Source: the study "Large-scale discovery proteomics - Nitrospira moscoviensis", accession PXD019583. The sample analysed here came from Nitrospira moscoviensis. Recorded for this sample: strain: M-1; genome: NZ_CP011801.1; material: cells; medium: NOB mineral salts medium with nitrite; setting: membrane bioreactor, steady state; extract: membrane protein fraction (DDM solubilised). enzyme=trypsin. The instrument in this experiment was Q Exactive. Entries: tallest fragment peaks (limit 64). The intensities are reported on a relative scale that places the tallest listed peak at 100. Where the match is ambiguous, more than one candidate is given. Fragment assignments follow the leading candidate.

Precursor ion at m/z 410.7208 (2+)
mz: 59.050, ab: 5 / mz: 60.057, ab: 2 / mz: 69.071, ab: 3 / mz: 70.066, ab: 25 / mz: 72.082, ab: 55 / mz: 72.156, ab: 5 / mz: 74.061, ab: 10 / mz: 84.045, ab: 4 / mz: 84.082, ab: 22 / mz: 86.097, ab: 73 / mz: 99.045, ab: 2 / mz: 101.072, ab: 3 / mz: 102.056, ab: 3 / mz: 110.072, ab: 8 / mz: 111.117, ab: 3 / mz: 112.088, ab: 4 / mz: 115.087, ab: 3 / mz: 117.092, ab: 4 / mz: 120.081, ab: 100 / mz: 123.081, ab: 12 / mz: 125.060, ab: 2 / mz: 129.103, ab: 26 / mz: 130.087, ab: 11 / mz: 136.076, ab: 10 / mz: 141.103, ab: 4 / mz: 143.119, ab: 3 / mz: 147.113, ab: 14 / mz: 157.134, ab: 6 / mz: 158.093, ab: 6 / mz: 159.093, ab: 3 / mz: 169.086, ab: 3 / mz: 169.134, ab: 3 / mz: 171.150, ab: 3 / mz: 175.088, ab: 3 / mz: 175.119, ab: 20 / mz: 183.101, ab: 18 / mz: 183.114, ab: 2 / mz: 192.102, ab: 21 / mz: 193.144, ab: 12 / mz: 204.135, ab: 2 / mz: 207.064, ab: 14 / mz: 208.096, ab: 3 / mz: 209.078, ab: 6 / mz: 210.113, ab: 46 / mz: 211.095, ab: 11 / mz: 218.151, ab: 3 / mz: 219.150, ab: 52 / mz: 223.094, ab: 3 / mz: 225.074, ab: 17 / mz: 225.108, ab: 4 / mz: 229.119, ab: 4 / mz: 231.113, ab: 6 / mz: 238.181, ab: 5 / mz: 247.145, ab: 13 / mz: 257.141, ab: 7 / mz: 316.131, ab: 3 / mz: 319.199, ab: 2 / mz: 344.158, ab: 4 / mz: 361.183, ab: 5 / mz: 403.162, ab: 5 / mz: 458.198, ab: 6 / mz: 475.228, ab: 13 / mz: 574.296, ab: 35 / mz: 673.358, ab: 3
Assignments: 175.119 = y1 +R; 361.183 = y3 +GE; 475.228 = y4 +N; 574.296 = y5 +V; 673.358 = y6 +V; 247.145 = b2 +FV; 158.093 = y1-NH3; 344.158 = y3-NH3; 458.198 = y4-NH3; 219.150 = a2; 72.082 = imm(V); 84.045 = imm(E-H2O); 102.056 = imm(E); 112.088 = imm(R-NH3); 120.081 = imm(F)
Proposed sequence: FVVNGER
How sure: 99%
Next best: none in contention
Formula: C36H57N11O11
Monoisotopic mass: 819.4239 Da
Mass error: +3.8 ppm
Explained intensity: 41%
Bond coverage: 5 of 6
Protein's organism: Nitrospira moscoviensis
Observed mass: 819.427 Da